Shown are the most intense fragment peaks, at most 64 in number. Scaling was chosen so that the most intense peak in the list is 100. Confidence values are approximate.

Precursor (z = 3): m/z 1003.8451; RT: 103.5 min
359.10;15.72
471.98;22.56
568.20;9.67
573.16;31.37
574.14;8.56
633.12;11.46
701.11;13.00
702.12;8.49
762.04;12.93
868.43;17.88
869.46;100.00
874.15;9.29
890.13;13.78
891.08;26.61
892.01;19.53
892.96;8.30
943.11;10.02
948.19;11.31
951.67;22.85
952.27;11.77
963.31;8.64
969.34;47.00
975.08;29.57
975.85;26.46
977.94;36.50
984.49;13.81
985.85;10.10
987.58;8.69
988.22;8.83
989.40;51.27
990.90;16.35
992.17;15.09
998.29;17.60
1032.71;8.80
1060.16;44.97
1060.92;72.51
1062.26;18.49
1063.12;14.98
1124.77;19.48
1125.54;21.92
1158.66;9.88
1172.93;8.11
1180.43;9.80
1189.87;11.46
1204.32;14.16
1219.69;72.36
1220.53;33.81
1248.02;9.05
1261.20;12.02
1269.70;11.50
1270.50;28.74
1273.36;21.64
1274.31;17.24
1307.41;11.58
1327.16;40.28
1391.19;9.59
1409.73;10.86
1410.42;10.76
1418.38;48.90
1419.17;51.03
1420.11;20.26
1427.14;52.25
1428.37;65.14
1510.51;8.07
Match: (+229.16)-ELTPNYNPDIIFK(+229.16)DEENTGADR
Estimated probability: 0.99
Mods: a TMT 6/10/11-plex tag on the N-terminus and a TMT 6/10/11-plex tag on K13
Precursor mass error: +0.1 ppm
Bond coverage: 10 of 21
Residues the ladder does not order: P4-N7, P8-D9, F12-D14, N17-D21
Ion assignments: 1418.38 b21++; 1060.16 b14++; 573.16 b3+; 975.08 y15++; 891.08 y8+; 471.98 b2+; 1273.36 b9+; 892.01 y8+ isotope; 1124.77 b15++; 1274.31 b9+ isotope; 359.10 b1+; 762.04 y7+; 1269.70 y20++; 633.12 y6+; 874.15 y8-NH3+; 988.22 y9-H2O+; 574.14 b3+ isotope; 1510.51 y11+

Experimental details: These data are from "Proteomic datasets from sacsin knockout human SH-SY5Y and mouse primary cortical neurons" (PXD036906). The sample comes from Mus musculus. Protein cleavage by trypsin. Ion dissociation was performed by CID. Low-resolution MS/MS; allow 0.5 m/z on fragment masses.